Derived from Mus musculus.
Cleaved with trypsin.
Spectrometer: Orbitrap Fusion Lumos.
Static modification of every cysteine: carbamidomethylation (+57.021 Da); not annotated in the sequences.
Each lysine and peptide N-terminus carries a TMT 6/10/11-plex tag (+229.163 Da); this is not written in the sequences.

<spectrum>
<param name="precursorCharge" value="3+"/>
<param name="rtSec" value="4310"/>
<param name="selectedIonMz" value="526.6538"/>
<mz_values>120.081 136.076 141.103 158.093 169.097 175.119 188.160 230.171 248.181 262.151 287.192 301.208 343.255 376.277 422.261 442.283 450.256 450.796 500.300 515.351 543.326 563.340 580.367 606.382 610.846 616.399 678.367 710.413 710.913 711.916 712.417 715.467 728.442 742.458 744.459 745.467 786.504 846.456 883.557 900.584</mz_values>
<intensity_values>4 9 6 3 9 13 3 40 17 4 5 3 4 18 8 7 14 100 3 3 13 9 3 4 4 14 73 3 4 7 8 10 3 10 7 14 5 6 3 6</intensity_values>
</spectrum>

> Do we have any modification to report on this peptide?
No reportable modification.

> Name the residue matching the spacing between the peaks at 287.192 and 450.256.
The distance between the peaks is 163.064, which fits the residue mass of tyrosine (Y), 163.063.

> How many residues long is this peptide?
Its length is 10 residues.

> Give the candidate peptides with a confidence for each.
* GYLDPAVTRK | 99%

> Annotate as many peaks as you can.
imm(Y) = 136.076, internal PA-CO = 141.103, internal PA = 169.097, whole tag = 230.171, b(1) = 287.192, y(1) = 376.277, a(2) = 422.261, y(6)-NH3 2+ = 442.283, b(2) = 450.256, y(6) 2+ = 450.796, y(2)-NH3 = 515.351, b(3) = 563.340, y(3)-NH3 = 616.399, b(4) = 678.367, y(4)-NH3 = 715.467, y(5)-NH3 = 786.504, b(6) = 846.456, y(6)-NH3 = 883.557, y(6) = 900.584

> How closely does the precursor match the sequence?
Expected m/z 526.6520; deviation +3.4 ppm.

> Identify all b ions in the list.
b1, b2, b3, b4 and b6.

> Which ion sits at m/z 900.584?
Peak m/z 900.584 -> y(6): the last 6 residues (PAVTRK), charge 1+.

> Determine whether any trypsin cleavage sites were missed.
Cleavage was missed after R9, for a total of 1.